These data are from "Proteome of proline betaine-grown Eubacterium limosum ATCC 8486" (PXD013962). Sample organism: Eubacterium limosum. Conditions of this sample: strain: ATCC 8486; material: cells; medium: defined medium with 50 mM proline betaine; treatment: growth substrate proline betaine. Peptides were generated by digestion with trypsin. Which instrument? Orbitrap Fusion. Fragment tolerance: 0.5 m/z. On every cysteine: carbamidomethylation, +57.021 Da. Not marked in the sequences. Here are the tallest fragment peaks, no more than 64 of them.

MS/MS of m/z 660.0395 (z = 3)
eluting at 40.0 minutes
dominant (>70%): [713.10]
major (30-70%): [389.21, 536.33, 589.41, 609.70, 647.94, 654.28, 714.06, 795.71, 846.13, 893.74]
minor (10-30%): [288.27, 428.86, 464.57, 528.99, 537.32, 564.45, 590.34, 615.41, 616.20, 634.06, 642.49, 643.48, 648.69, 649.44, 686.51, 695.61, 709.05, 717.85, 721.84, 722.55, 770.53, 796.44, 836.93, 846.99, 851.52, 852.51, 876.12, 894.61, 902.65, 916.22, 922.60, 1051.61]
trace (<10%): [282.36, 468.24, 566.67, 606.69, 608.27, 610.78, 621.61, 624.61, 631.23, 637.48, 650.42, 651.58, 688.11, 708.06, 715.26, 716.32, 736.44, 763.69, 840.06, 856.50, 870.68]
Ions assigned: 282.36 is b3 | 288.27 is y2 | 389.21 is y3 | 428.86 is b9++ | 464.57 is b10++ | 528.99 is b11++ | 536.33 is y4 | 537.32 is y4 M+1 | 564.45 is b12++ | 589.41 is b6 | 590.34 is b6 M+1 | 621.61 is b13++ | 649.44 is y5 | 654.28 is precursor-H2O+++ | 686.51 is b7 | 695.61 is y13++ | 713.10 is b15-H2O++ | 721.84 is b15++ | 736.44 is y6 | 795.71 is b16++ | 846.13 is b17++ | 851.52 is y7 | 852.51 is y7 M+1 | 856.50 is b9 | 893.74 is b18-H2O++ | 902.65 is b18++ | 922.60 is y8 | 1051.61 is y9
Best candidate: PIAPPIPGLAEADSIFTLR
ID confidence: 0.99
Lower-ranked matches: n/a
Modified residues: none; Calculated mass: 1977.0935 Da; Mass error: +1.6 ppm; Backbone bonds with an ion: 13 of 18; Neutral mass: 1977.097 Da